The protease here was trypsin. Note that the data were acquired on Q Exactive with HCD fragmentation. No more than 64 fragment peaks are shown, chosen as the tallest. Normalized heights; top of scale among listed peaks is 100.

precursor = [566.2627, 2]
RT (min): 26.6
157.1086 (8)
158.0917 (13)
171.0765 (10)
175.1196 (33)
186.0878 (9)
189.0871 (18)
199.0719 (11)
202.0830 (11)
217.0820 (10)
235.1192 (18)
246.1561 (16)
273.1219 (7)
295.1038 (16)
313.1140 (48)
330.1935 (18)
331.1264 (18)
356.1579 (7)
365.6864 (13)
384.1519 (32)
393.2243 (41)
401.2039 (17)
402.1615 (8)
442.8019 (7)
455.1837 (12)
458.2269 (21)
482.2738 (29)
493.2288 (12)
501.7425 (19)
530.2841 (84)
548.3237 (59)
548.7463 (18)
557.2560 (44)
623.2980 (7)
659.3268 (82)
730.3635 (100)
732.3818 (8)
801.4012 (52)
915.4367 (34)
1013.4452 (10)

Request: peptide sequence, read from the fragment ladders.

The precursor is at m/z 566.2627, its charge is 2+, and its neutral mass is 1130.511 Da.

The y series goes from the C-terminus, and its starting value is water plus a proton (19.018):
y1 175.1196: +156.1018 = R
y2 246.1561: +71.0365 = A
y3 393.2243: +147.0682 = F
y4 530.2841: +137.0598 = H
y5 659.3268: +129.0427 = E
y6 730.3635: +71.0367 = A
y7 801.4012: +71.0377 = A
y8 915.4367: +114.0355 = N
End of the y ladder to MH+: 216.08 = tentatively D + T, or E + S, order unknown

b series | from N-terminus | start H+ (1.007):
b2 217.0820: +216.0747 = tentatively D + T, or E + S, order unknown
b3 331.1264: +114.0444 = N
b4 402.1615: +71.0351 = A

From these steps alone: {216.0747}NAAEHFAR.

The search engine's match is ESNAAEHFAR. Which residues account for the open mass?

Gap 216.0747 -> ES (216.075)
Calculated mass 1130.510 Da; observed 1130.511 Da.

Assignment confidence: near certain, 99%
Assigned peaks: [(730.36, "y6"), (530.28, "y4"), (659.33, "y5"), (801.40, "y7"), (313.11, "b3-H2O"), (557.26, "prec-H2O^2+"), (393.22, "y3"), (915.44, "y8"), (175.12, "y1"), (384.15, "b4-H2O"), (458.23, "y8^2+"), (501.74, "y9^2+"), (189.09, "a2"), (331.13, "b3"), (401.20, "y7^2+"), (246.16, "y2"), (365.69, "y6^2+"), (158.09, "y1-NH3"), (493.23, "y9-NH3^2+"), (199.07, "b2-H2O"), (202.08, "internal SN"), (217.08, "b2"), (186.09, "internal NA"), (402.16, "b4"), (157.11, "y1-H2O"), (273.12, "internal SNA")]